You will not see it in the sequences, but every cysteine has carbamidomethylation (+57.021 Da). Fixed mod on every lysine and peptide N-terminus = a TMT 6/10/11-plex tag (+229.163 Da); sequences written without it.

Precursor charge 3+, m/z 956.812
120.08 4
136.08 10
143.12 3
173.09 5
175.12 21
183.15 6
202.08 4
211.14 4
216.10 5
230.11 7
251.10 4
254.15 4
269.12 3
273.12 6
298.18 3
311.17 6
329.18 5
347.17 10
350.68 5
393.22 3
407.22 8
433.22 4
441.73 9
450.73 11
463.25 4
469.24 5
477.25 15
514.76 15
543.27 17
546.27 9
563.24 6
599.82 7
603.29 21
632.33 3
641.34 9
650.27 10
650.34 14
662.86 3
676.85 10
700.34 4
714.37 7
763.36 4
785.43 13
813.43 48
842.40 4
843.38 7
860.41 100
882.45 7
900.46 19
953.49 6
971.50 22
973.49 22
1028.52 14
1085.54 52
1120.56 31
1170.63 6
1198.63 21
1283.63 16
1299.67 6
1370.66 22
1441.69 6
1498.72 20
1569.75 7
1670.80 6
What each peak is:
y1 +R 175.12
y3 +GD 347.17
y5 +SE 563.24
y6 +S 650.27
y7 +L 763.36
y8 +P 860.41
y9 +I 973.49
y10 +F 1120.56
y11 +Y 1283.63
y12 +S 1370.66
y13 +A 1441.69
y14 +G 1498.72
y15 +A 1569.75
y16 +T 1670.80
b3 +DSN 546.27
b4 +G 603.29
b5 +P 700.34
b6 +I 813.43
b7 +S 900.46
b8 +A 971.50
b9 +G 1028.52
b10 +G 1085.54
b11 +I 1198.63
b12 +T 1299.67
y2-NH3 273.12
y8-H2O 842.40
y8-NH3 843.38
b7-H2O 882.45
b8-H2O 953.49
a6 785.43
a11 1170.63
internal TA 173.09
internal PI-CO 183.15
internal PI 211.14
internal SAG 216.10
internal TAG 230.11
internal SY 251.10
internal NGP 269.12
internal PIS 298.18
internal ISAG 329.18
immonium F 120.08
immonium Y 136.08
Plausible peptides:
#1 DSNGPISAGGITAGASYFIPLSSEGDR [almost certain, 99%]
PTMs: only the fixed ones; Molecular formula: C121[13C]4H195N32[15N]O44; Theoretical neutral mass: 2867.4140 Da; Intensity explained: 78%; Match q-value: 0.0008; Protein: Type IX secretion system membrane protein PorP/SprF (EU348_14020, A0A411DPK8); Location: 89-115

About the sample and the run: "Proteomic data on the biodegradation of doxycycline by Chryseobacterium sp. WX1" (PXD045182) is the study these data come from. This one is from Chryseobacterium sp. P567. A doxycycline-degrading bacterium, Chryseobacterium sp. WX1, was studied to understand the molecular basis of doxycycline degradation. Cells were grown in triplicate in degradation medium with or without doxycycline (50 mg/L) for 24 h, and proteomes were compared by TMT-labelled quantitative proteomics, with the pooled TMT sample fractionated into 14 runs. Experimental condition: strain: WX1; material: cells; time: 24 h; medium: doxycycline degradation medium. Proteolytic enzyme: trypsin. The mass spectrometer used was Orbitrap Exploris 480, with HCD as the fragmentation method.